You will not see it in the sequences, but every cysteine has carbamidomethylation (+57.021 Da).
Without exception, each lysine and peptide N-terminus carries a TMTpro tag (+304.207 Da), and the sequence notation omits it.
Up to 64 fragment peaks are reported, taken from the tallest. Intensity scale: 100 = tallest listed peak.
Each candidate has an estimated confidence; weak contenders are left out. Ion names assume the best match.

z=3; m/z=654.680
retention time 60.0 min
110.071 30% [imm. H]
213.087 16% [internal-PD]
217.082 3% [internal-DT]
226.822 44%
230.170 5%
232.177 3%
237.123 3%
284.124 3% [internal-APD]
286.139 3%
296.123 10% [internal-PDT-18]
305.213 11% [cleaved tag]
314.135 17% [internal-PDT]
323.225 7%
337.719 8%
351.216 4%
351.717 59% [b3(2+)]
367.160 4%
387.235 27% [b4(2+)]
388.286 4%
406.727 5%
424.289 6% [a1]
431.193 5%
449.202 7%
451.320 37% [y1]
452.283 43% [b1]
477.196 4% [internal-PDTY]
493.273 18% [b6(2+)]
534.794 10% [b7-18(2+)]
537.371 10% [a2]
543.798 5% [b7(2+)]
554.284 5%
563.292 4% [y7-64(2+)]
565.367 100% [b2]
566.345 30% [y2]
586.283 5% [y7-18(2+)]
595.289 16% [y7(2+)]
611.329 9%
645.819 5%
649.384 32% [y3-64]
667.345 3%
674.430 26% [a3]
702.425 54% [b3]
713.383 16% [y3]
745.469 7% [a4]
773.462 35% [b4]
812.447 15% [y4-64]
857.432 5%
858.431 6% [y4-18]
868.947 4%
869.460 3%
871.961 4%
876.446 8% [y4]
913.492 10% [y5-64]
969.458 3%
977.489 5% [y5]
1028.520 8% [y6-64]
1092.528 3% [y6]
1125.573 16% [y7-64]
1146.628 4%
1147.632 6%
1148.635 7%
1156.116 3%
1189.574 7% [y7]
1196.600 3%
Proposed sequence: FLHAPDTYM(ox)DK, confident
Chemical formula: C77[13C]14H138N16[15N]4O25S | Calculated monoisotopic mass: 1961.0214 Da | Cleavages seen: 10 of 10 | Protein: Fructose-1,6-bisphosphatase (glpX, Q6MLT6) | Residues: 114-124 | Residues whose order the peaks leave open: none

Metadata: Sample origin: Bdellovibrio bacteriovorus HD100. Cleavage enzyme: trypsin. The mass spectrometer used for acquisition was Orbitrap Fusion Lumos.